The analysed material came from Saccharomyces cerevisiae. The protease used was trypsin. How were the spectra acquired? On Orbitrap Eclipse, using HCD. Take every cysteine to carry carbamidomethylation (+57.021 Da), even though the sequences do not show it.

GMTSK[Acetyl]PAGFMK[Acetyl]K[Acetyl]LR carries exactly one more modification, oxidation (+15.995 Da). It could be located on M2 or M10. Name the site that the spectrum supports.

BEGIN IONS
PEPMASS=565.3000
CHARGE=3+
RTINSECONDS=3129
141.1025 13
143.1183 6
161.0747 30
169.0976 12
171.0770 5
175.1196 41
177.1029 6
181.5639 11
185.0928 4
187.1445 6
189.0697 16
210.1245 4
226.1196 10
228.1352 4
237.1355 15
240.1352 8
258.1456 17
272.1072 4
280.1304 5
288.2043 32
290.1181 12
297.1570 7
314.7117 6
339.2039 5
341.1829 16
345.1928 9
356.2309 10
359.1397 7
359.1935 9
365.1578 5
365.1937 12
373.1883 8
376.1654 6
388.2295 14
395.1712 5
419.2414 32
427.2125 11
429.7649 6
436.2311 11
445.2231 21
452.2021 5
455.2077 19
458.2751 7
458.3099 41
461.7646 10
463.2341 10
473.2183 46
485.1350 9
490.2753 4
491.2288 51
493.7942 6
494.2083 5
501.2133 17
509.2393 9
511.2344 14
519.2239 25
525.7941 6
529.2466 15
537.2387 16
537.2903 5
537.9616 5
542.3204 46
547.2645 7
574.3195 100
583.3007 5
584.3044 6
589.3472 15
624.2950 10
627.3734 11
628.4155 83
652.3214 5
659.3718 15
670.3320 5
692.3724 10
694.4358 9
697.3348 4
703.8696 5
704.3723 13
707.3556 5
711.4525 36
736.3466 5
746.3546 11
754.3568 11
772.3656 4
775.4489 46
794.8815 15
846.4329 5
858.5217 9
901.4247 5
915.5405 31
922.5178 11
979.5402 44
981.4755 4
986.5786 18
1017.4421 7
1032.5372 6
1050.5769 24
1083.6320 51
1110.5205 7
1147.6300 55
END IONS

So it is M10: GMTSK[Acetyl]PAGFM[Oxidation]K[Acetyl]K[Acetyl]LR. Take y9++ at 574.3195, y5 at 775.4489 and y9 at 1147.6300: this evidence fits M10 and not M2.

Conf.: probable
Fragment ions: y1 +R = 175.1196, y2 +L = 288.2043, y3 +K[Acetyl] = 458.3099, y4 +K[Acetyl] = 628.4155, y4++ = 314.7117, y5 +M[Oxidation] = 775.4489, y5++ = 388.2295, y6 +F = 922.5178, y6++ = 461.7646, y7 +G = 979.5402, y7++ = 490.2753, y8 +A = 1050.5769, y8++ = 525.7941, y9 +P = 1147.6300, y9++ = 574.3195, y10++ +K[Acetyl] = 659.3718, b2 +GM = 189.0697, b3 +T = 290.1181, b8 = 772.3656, y5-CH4SO = 711.4525, y5-CH4SO++ = 356.2309, y6-CH4SO = 858.5217, y6-CH4SO++ = 429.7649, y7-CH4SO = 915.5405, y7-CH4SO++ = 458.2751, y8-CH4SO = 986.5786, y8-CH4SO++ = 493.7942, y9-CH4SO = 1083.6320, y9-CH4SO++ = 542.3204, y10-CH4SO++ = 627.3734, b3-H2O = 272.1072, b4-H2O = 359.1397, b5-H2O = 529.2466, b7-H2O = 697.3348, b8-H2O = 754.3568, b9-H2O = 901.4247, a2 = 161.0747, int(PA-CO) = 141.1025, int(PA) = 169.0976, int(PAG) = 226.1196, int(SK[Acetyl]-H2O) = 240.1352, int(SK[Acetyl]) = 258.1456, int(K[Acetyl]PA) = 339.2039, int(TSK[Acetyl]-H2O) = 341.1829, int(TSK[Acetyl]) = 359.1935, int(PAGF) = 373.1883, imm. K(ac) = 143.1183